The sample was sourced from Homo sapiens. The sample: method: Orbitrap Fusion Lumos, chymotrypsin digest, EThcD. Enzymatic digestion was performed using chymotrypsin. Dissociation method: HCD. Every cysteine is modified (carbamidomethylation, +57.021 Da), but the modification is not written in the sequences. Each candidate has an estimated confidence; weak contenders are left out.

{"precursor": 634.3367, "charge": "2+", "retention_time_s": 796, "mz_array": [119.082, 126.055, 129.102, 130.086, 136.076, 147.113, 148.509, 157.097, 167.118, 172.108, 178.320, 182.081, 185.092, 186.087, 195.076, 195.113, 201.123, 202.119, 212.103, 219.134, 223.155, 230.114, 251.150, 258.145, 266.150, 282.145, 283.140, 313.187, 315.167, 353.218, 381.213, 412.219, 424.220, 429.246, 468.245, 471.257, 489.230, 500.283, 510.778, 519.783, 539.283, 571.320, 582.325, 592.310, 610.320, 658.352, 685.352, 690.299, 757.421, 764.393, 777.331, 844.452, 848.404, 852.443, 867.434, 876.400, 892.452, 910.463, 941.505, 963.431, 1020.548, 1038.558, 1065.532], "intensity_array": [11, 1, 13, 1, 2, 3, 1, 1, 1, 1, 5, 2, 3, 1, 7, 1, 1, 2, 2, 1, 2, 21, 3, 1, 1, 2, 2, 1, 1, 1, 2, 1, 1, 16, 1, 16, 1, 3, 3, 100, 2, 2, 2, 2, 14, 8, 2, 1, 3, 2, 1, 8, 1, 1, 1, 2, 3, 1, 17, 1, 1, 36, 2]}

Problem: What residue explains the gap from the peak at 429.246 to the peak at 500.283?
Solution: The separation is 71.037, consistent with alanine (A) at residue mass 71.037.

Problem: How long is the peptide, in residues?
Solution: 13 residues long.

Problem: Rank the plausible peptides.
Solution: TQPPSVSAAPGQK (99%)

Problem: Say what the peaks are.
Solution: 147.113 is y1, 429.246 is y4, 500.283 is y5, 571.320 is y6, 658.352 is y7, 757.421 is y8, 844.452 is y9, 941.505 is y10, 471.257 is y10^2, 1038.558 is y11, 519.783 is y11^2, 230.114 is b2, 424.220 is b4, 610.320 is b6, 129.102 is y1-H2O, 130.086 is y1-NH3, 258.145 is y2-NH3, 315.167 is y3-NH3, 412.219 is y4-NH3, 1020.548 is y11-H2O, 510.778 is y11-H2O^2, 212.103 is b2-H2O, 592.310 is b6-H2O, 202.119 is a2, 582.325 is a6, 157.097 is internal PS-CO, 167.118 is internal PP-CO, 185.092 is internal PS, 186.087 is internal GQ, 195.113 is internal PP, 282.145 is internal PPS, 283.140 is internal PGQ, 381.213 is internal PPSV, 468.245 is internal PPSVS, 539.283 is internal PPSVSA

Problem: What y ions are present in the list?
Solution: y1, y4, y5, y6, y7, y8, y9, y10 and y11.

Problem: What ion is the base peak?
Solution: The peak at m/z 519.783 is assigned to y11^2, which represents the last 11 residues (PPSVSAAPGQK), charge 2+.